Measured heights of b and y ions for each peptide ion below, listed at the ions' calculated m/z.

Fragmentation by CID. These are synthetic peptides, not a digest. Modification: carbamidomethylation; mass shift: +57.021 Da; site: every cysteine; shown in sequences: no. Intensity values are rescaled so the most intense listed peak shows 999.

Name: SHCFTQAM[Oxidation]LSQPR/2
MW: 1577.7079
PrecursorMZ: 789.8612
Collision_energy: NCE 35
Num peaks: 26
225.098 176 b2
272.172 558 y2
385.129 382 b3
400.230 323 y3
487.262 558 y4
532.197 206 b4
546.734 29 b9^2+
590.250 29 b10^2+
597.800 29 y10^2+
600.346 411 y5
633.245 235 b5
677.816 88 y11^2+
746.345 294 y12^2+
747.382 441 y6
761.304 353 b6
818.419 588 y7
832.341 264 b7
946.477 411 y8
979.376 235 b8
1047.525 646 y9
1092.460 294 b9
1179.492 235 b10
1194.594 617 y10
1307.551 558 b11
1354.624 999 y11
1404.604 29 b12

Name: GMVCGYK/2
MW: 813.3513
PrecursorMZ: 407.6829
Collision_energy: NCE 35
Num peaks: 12
147.113 30 y1
189.069 260 b2
288.138 90 b3
310.176 20 y2
313.652 220 y5^2+
367.198 90 y3
379.172 70 y6^2+
448.168 40 b4
505.190 10 b5
527.228 360 y4
626.297 999 y5
668.253 70 b6

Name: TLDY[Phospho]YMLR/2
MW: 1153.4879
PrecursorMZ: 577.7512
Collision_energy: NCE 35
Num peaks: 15
175.119 30 y1
215.139 170 b2
288.203 40 y2
330.166 110 b3
413.172 10 y5^2+
419.243 40 y3
470.685 150 y6^2+
527.227 50 y7^2+
573.196 20 b4
582.307 60 y4
736.259 20 b5
825.336 210 y5
867.299 40 b6
940.363 999 y6
980.383 50 b7

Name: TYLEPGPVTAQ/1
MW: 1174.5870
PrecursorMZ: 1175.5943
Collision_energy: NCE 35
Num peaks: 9
515.282 50 y5
572.304 10 y6
661.319 10 b6
669.357 999 y7
798.399 90 y8
857.440 110 b8
911.483 50 y9
958.488 80 b9
1029.525 370 b10

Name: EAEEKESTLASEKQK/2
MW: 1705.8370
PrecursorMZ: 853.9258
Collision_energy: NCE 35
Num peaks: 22
403.266 166 y3
532.309 111 y4
560.796 111 y10^2+
587.267 55 b5
619.341 611 y5
624.843 111 y11^2+
689.365 278 y12^2+
690.378 444 y6
716.310 500 b6
753.886 333 y13^2+
780.873 111 b14^2+
789.404 721 y14^2+
803.462 500 y7
904.510 333 y8
991.542 999 y9
1017.474 55 b9
1088.511 278 b10
1120.584 888 y10
1248.679 166 y11
1304.585 166 b12
1377.722 55 y12
1432.680 333 b13

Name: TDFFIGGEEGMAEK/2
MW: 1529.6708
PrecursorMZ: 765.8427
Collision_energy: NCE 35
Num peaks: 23
276.155 10 y2
347.193 40 y3
364.150 100 b3
478.233 20 y4
511.219 160 b4
535.254 70 y5
624.303 300 b5
657.805 180 y12^2+
664.297 90 y6
681.324 80 b6
738.346 30 b7
793.340 40 y7
850.361 200 y8
867.388 50 b8
907.383 999 y9
996.431 50 b9
1020.467 350 y10
1053.452 20 b10
1167.535 120 y11
1184.493 60 b11
1255.530 30 b12
1314.604 30 y12
1384.573 50 b13

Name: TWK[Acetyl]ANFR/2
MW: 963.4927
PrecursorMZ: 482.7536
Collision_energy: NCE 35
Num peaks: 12
175.119 20 y1
288.134 370 b2
322.187 40 y2
339.190 60 y5^2+
432.230 110 y6^2+
436.230 100 y3
458.240 140 b3
507.267 420 y4
529.277 30 b4
643.320 10 b5
677.373 999 y5
790.388 10 b6

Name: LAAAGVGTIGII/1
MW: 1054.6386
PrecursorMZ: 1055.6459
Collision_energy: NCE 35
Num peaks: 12
483.293 83 b6
540.314 21 b7
573.361 42 y6
641.362 104 b8
672.429 42 y7
729.451 104 y8
754.446 375 b9
800.488 125 y9
811.467 291 b10
871.525 104 y10
924.551 999 b11
942.562 125 y11

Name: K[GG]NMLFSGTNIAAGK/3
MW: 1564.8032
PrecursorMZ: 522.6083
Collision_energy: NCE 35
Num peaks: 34
204.134 120 y2
244.618 20 b3^2+
275.171 160 y3
287.171 110 y6^2+
301.160 90 b4^2+
337.695 40 y7^2+
346.208 270 y4
357.188 420 b2
366.206 140 y8^2+
374.694 370 b5^2+
409.722 999 y9^2+
418.210 340 b6^2+
446.721 160 b7^2+
459.293 160 y5
483.256 310 y10^2+
488.229 360 b3
497.245 230 b8^2+
539.798 40 y11^2+
554.266 60 b9^2+
573.336 210 y6
601.313 759 b4
605.318 20 y12^2+
610.808 190 b10^2+
646.327 130 b11^2+
662.340 20 y13^2+
674.383 210 y7
681.845 210 b12^2+
710.356 90 b13^2+
731.405 240 y8
748.381 519 b5
818.437 370 y9
835.413 130 b6
892.435 20 b7
965.505 50 y10

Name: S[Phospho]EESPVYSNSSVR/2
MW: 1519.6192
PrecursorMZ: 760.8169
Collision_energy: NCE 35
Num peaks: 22
274.187 20 y2
297.048 40 b2
361.219 60 y3
426.091 130 b3
448.251 90 y4
504.759 100 y9^2+
513.123 200 b4
548.275 200 y10^2+
562.294 150 y5
612.796 60 y11^2+
649.326 599 y6
709.244 160 b6
812.390 629 y7
872.307 120 b7
911.458 30 y8
959.339 20 b8
1008.511 999 y9
1073.382 30 b9
1095.543 509 y10
1160.414 10 b10
1224.585 30 y11
1346.515 20 b12

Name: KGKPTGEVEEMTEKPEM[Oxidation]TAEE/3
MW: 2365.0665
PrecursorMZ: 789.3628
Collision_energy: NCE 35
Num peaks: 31
277.103 40 y2
314.219 20 b3
399.229 10 b8^2+
449.188 30 y4
463.751 20 b9^2+
528.272 40 b10^2+
593.792 90 b11^2+
596.223 10 y5
644.316 100 b12^2+
656.276 20 y11^2+
698.383 90 b7
708.837 200 b13^2+
720.797 20 y12^2+
725.266 180 y6
772.885 220 b14^2+
797.452 10 b8
822.319 140 y7
885.933 50 b16^2+
899.374 20 y15^2+
926.494 20 b9
927.885 30 y16^2+
950.414 80 y8
959.450 220 b17^2+
1009.974 160 b18^2+
1045.493 999 b19^2+
1055.537 30 b10
1079.456 50 y9
1110.014 470 b20^2+
1119.493 40 y20^2+
1180.504 30 y10
1186.577 20 b11

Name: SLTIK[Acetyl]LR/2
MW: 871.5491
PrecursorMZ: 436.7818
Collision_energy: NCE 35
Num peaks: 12
175.119 50 y1
201.123 320 b2
288.203 120 y2
302.171 140 b3
336.724 470 y5^2+
393.266 10 y6^2+
415.255 60 b4
458.309 300 y3
571.393 250 y4
585.361 60 b5
672.440 999 y5
698.445 40 b6